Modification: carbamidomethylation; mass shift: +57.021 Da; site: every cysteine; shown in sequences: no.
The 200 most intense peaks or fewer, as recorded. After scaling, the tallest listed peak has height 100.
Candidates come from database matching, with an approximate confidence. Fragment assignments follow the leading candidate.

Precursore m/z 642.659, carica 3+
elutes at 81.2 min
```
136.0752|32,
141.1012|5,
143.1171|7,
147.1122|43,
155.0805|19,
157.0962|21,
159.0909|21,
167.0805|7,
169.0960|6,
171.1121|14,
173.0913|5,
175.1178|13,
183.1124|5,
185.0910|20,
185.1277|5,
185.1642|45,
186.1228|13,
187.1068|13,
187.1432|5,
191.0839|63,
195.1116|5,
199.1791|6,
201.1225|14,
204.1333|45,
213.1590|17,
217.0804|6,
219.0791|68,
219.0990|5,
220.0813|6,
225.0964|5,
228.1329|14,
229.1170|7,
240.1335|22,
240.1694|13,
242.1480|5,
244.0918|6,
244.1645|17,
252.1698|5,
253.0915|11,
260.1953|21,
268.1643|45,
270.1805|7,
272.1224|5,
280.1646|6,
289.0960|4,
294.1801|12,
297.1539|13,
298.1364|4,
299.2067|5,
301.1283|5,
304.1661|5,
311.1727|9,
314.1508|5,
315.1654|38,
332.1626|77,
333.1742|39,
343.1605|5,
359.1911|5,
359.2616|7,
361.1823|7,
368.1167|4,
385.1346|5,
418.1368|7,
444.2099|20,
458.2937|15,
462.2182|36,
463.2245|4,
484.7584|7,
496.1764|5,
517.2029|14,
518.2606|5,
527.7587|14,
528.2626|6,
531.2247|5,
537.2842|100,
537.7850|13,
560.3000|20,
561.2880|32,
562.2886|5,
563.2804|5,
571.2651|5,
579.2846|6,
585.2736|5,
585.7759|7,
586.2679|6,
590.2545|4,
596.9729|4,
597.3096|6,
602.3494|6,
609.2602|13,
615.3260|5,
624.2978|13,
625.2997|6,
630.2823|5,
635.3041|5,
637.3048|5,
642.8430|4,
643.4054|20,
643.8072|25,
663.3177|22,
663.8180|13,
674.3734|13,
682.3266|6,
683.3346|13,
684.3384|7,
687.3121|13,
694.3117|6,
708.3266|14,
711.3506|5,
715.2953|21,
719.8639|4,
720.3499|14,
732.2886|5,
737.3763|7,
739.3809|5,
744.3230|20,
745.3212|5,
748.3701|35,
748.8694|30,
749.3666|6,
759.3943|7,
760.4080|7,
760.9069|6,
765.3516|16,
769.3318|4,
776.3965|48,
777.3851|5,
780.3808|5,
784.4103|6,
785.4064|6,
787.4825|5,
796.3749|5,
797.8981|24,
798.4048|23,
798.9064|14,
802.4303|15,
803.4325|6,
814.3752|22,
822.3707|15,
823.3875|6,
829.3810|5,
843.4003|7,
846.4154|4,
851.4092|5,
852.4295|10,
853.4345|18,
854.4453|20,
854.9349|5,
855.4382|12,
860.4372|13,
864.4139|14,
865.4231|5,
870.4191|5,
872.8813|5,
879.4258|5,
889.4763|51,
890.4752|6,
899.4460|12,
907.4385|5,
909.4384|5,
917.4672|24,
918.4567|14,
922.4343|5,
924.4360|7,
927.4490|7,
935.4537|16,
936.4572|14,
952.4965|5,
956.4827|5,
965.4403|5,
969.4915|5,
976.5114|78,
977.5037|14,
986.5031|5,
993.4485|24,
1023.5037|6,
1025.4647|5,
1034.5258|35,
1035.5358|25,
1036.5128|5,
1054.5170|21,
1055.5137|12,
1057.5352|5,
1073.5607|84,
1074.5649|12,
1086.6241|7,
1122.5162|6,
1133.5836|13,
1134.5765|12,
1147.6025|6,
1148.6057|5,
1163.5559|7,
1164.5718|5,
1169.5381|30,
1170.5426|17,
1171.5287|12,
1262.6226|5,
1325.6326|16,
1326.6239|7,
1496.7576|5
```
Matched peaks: 332.1626 b3 | 219.0791 b2 | 191.0839 a2 | 268.1643 b3-CH4SO | 204.1333 y2 | 147.1122 y1 | 333.1742 y3 | 315.1654 y3-H2O | 462.2182 y4 | 748.3701 y14++ | 561.2880 y5 | 1169.5381 y10 | 748.8694 y14++ isotope | 797.8981 y15++ | 798.4048 y15++ isotope | 663.3177 y12++ | 1054.5170 y9 | 854.4453 y16++ | 444.2099 y4-H2O | 155.0805 b2-CH4SO | 1170.5426 y10 isotope | 1325.6326 y12 | 802.4303 y7 | 798.9064 y15++ 2nd isotope | 228.1329 int. GLG | 527.7587 y9++ | 663.8180 y12++ isotope | 683.3346 b13++ | 187.1068 y2-NH3 | 674.3734 y6 | 186.1228 y2-H2O | 1055.5137 y9 isotope | 899.4460 y8-H2O | 270.1805 int. LVG | 585.7759 y10++ isotope | 803.4325 y7 isotope | 749.3666 y14++ 2nd isotope | 528.2626 y9++ isotope | 220.0813 b2 isotope | 784.4103 y7-H2O | 785.4064 y7-H2O isotope | 585.2736 y10++ | 562.2886 y5 isotope | 272.1224 int. GVD | 304.1661 a3 | 496.1764 int. DHDQ | 314.1508 b3-H2O | 1036.5128 y9-H2O | 711.3506 y13-NH3++ | 719.8639 y13++ | 463.2245 y4 isotope | 368.1167 int. DHD
Suggested sequence: M(ox)ALVGLGVDHDQLVEEGK
Confidence in the match: 99%
Chemical formula: C82H136N22O29S | Calculated monoisotopic mass: 1924.9564 Da | Explained intensity: 37% | Bond coverage: 14 of 17 | Observed mass: 1924.955 Da

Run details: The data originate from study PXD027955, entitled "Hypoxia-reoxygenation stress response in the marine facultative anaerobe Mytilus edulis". Organism: Mytilus edulis. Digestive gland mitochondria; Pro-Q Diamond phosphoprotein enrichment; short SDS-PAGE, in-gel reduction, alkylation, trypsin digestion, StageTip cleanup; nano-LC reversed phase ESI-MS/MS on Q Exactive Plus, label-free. Experimental condition: material: digestive gland mitochondria; extract: phosphoprotein enrichment; treatment: hypoxia-reoxygenation (10 min anoxia, 15 min reoxygenation). Protein digestion was performed with trypsin.